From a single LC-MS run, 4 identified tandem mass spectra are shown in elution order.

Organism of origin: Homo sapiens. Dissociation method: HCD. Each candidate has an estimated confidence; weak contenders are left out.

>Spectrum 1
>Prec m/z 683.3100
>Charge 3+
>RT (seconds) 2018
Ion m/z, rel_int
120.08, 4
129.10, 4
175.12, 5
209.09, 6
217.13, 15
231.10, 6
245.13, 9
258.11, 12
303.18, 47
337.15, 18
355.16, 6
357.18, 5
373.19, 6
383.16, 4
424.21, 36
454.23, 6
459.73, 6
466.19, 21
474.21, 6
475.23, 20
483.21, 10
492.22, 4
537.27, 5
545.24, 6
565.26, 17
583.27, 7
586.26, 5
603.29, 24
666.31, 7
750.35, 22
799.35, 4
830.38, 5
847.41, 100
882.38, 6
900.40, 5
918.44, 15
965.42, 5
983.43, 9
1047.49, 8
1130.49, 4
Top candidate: EPQEVTDTTEAPFQGDQR (very high)
Assigned peaks: 120.08 (imm F), 175.12 (y1), 209.09 (b2-H2O), 217.13 (internal PF-CO), 231.10 (internal TE), 245.13 (internal PF), 258.11 (internal QE), 303.18 (y2), 337.15 (b3-H2O), 355.16 (b3), 357.18 (internal QEV), 373.19 (internal PFQ), 424.21 (y7^2+), 454.23 (internal PQEV), 459.73 (y8^2+), 466.19 (b4-H2O), 475.23 (y4), 545.24 (internal PFQGD), 565.26 (b5-H2O), 583.27 (b5), 586.26 (y5-NH3), 603.29 (y5), 666.31 (b6-H2O), 750.35 (y6), 799.35 (b7), 830.38 (y7-NH3), 847.41 (y7), 882.38 (b8-H2O), 900.40 (b8), 918.44 (y8), 983.43 (b9-H2O), 1047.49 (y9), 1130.49 (b10)

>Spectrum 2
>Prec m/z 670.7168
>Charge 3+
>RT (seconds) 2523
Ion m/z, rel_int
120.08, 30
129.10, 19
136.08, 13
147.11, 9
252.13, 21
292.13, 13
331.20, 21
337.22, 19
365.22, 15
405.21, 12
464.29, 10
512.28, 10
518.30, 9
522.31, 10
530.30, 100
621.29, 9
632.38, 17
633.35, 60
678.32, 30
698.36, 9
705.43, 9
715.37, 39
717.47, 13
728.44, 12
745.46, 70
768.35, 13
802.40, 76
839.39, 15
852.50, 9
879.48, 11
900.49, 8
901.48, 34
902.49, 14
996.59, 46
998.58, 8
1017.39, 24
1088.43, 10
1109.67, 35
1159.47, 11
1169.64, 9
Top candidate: KVYQLLPPGIVSGQPGTQK (high)
Assigned peaks: 129.10 (y1-H2O), 136.08 (imm Y), 147.11 (y1), 252.13 (internal PPG), 292.13 (internal YQ), 365.22 (internal LPPG), 405.21 (internal YQL), 464.29 (internal PPGIV), 512.28 (y5-H2O), 518.30 (internal YQLL), 530.30 (y5), 632.38 (b5), 633.35 (y13^2+), 715.37 (y7), 728.44 (b6-NH3), 745.46 (b6), 802.40 (y8), 901.48 (y9), 996.59 (b9), 1109.67 (b10)

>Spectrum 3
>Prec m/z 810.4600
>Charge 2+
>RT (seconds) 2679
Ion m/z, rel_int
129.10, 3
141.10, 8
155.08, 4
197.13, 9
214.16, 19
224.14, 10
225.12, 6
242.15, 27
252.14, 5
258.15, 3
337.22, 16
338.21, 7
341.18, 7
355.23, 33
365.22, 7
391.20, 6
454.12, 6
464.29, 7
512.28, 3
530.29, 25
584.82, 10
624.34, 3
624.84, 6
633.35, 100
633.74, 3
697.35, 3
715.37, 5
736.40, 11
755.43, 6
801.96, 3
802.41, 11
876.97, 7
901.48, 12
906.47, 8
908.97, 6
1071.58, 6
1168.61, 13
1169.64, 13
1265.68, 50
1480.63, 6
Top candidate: QLLPPGIVSGQPGTQK (very high)
Assigned peaks: 129.10 (y1-H2O), 155.08 (internal PG), 214.16 (a2), 224.14 (b2-H2O), 225.12 (b2-NH3), 242.15 (b2), 252.14 (internal PPG), 258.15 (y2-NH3), 337.22 (b3-H2O), 338.21 (b3-NH3), 355.23 (b3), 365.22 (internal LPPG), 464.29 (internal PPGIV), 512.28 (y5-H2O), 530.29 (y5), 584.82 (y12^2+), 624.34 (y13-H2O^2+), 624.84 (y13-NH3^2+), 633.35 (y13^2+), 697.35 (y7-H2O), 715.37 (y7), 802.41 (y8), 901.48 (y9), 1071.58 (y11), 1168.61 (y12), 1265.68 (y13)

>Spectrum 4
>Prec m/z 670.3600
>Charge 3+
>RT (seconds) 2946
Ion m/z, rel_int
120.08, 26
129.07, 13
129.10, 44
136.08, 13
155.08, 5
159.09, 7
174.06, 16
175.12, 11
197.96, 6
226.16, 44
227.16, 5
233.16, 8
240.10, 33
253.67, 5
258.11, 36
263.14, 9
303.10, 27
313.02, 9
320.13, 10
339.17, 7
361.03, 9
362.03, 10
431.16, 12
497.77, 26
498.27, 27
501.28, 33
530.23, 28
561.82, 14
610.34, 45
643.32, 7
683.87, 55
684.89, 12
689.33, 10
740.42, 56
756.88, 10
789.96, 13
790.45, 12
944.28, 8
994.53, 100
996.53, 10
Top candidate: (ac)-MEQVLFPKPGPLEPTQR (high)
Assigned peaks: 120.08 (imm F), 155.08 (internal PG), 174.06 (b1), 175.12 (y1), 226.16 (internal PK), 227.16 (internal PK isotope), 240.10 (internal EQ-H2O), 258.11 (internal EQ), 303.10 (b2), 431.16 (b3), 497.77 (y9^2+), 498.27 (y9^2+ isotope), 501.28 (y4), 530.23 (b4), 561.82 (y10^2+), 610.34 (y11^2+), 643.32 (b5), 683.87 (y12^2+), 740.42 (y13^2+), 789.96 (y14^2+), 994.53 (y9)